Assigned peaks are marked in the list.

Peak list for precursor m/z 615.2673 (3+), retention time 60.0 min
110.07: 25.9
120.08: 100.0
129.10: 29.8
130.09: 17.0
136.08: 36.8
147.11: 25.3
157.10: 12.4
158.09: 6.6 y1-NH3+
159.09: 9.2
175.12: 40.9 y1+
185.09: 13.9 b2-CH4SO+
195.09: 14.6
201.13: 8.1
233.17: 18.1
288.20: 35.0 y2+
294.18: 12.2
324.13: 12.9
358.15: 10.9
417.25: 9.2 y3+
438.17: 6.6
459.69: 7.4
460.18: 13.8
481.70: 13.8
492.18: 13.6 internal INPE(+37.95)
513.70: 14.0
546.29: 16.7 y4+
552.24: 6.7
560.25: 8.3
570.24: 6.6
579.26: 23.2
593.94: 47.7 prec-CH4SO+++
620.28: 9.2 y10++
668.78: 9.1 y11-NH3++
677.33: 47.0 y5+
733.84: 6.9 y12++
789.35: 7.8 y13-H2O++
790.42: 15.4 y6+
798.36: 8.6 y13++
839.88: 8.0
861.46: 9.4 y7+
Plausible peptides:
1. TM(+15.99)EINPENAIMEELR with a calcium ion in place of two protons (+37.947 Da); the site is not settled, 90%
Observed mass: 1842.780 Da

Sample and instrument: Enzymatic digestion was performed using trypsin. Fragmentation = HCD.